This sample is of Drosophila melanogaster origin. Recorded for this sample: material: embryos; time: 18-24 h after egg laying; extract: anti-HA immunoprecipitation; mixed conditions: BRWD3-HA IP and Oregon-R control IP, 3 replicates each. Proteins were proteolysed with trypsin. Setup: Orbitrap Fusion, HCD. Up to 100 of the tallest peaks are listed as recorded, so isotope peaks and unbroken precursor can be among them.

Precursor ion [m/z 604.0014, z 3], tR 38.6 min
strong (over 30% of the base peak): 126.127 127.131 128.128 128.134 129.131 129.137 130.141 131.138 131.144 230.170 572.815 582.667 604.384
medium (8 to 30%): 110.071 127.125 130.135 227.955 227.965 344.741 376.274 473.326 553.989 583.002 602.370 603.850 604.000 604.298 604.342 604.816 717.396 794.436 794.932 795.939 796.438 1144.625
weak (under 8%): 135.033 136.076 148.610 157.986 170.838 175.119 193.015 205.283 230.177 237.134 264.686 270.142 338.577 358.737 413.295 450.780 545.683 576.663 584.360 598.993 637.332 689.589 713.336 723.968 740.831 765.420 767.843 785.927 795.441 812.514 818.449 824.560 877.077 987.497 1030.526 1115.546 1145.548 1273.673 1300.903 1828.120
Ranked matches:
- (+229.16)-K(+229.16)EM(+15.99)ETDEPK(+229.16): 99%
Mods: a TMT 6/10/11-plex tag on the N-terminus, a TMT 6/10/11-plex tag on K1, oxidation on M3 and a TMT 6/10/11-plex tag on K9 | Precursor error: +1.4 ppm | Cleavages seen: 6 of 8 | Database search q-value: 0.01 | Precursor neutral mass: 1808.982 Da
Ion assignments:
  376.274 y1
  473.326 y2
  602.370 y3
  717.396 y4
  818.449 y5
  358.737 b2^2
  584.360 y3-H2O
  1030.526 y7-CH4SO
  1144.625 b6-CH4SO
  582.667 p-CH4SO^3
  604.000 p^3
  230.170 whole tag
  126.127 reporter
  127.125 reporter
  127.131 reporter
  128.128 reporter
  128.134 reporter
  129.131 reporter
  129.137 reporter
  130.135 reporter
  130.141 reporter
  131.138 reporter
  131.144 reporter
  583.002 p-CH4SO^3 13C